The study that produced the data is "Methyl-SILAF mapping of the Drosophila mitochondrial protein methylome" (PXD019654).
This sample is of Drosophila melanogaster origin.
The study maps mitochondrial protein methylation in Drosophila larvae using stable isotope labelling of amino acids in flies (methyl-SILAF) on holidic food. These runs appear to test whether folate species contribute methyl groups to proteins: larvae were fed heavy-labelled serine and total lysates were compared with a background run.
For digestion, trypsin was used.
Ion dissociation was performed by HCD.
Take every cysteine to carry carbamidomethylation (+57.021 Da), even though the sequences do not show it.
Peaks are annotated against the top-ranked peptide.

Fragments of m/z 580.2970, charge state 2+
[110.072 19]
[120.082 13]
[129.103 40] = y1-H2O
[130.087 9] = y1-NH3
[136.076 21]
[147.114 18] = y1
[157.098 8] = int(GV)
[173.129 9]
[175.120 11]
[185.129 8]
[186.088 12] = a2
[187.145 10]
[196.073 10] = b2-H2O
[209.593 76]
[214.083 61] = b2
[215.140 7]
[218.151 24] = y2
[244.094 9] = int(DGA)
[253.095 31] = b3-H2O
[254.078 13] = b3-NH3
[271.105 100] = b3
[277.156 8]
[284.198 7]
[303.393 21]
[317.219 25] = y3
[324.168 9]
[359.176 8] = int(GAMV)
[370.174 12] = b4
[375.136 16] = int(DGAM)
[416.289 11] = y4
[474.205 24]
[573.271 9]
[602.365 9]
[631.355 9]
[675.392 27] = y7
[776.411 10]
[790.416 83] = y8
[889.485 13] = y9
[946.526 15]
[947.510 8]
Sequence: (fo)-NAGVDGAMVVAK
Confidence: 0.70
Measured neutral mass: 1158.579 Da